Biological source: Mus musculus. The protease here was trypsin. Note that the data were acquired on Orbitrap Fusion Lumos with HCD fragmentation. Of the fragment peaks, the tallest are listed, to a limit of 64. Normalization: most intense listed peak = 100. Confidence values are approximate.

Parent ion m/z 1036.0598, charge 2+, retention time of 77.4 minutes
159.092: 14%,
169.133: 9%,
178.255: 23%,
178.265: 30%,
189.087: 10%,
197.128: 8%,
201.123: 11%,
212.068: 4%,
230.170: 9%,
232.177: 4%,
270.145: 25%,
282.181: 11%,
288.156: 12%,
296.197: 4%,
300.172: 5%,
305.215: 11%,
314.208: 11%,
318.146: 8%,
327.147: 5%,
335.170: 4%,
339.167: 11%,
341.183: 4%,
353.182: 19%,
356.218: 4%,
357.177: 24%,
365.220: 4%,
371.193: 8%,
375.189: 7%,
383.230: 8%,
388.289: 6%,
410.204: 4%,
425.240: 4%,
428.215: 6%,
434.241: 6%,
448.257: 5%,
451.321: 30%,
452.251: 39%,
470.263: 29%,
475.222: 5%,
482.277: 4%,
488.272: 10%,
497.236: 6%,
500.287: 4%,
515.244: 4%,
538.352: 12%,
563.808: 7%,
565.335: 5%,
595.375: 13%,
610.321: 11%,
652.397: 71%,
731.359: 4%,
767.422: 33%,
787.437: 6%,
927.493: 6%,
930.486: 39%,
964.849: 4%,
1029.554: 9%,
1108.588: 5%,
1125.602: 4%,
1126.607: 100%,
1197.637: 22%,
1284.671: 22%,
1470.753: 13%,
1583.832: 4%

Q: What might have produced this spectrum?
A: STVSLIWSAPVYDGGSK[TMTpro]
Estimated confidence: very high, 99%

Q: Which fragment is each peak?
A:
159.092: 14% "imm W",
169.133: 9% "int(PV-CO)",
178.255: 23% "none",
178.265: 30% "none",
189.087: 10% "b2",
197.128: 8% "int(PV)",
201.123: 11% "int(TV)",
212.068: 4% "none",
230.170: 9% "none",
232.177: 4% "none",
270.145: 25% "b3-H2O",
282.181: 11% "none",
288.156: 12% "b3",
296.197: 4% "int(SLI-H2O)",
300.172: 5% "int(IW)",
305.215: 11% "cleaved tag",
314.208: 11% "int(SLI)",
318.146: 8% "none",
327.147: 5% "none",
335.170: 4% "none",
339.167: 11% "none",
341.183: 4% "none",
353.182: 19% "none",
356.218: 4% "none",
357.177: 24% "b4-H2O",
365.220: 4% "none",
371.193: 8% "none",
375.189: 7% "b4",
383.230: 8% "none",
388.289: 6% "none",
410.204: 4% "none",
425.240: 4% "none",
428.215: 6% "none",
434.241: 6% "none",
448.257: 5% "none",
451.321: 30% "y1",
452.251: 39% "none",
470.263: 29% "b5-H2O",
475.222: 5% "int(PVYD)",
482.277: 4% "none",
488.272: 10% "b5",
497.236: 6% "none",
500.287: 4% "int(SLIW)",
515.244: 4% "none",
538.352: 12% "y2",
563.808: 7% "y8++",
565.335: 5% "none",
595.375: 13% "y3",
610.321: 11% "none",
652.397: 71% "y4",
731.359: 4% "none",
767.422: 33% "y5",
787.437: 6% "b7",
927.493: 6% "b9-H2O",
930.486: 39% "y6",
964.849: 4% "none",
1029.554: 9% "y7",
1108.588: 5% "y8-H2O",
1125.602: 4% "none",
1126.607: 100% "y8",
1197.637: 22% "y9",
1284.671: 22% "y10",
1470.753: 13% "y11",
1583.832: 4% "y12"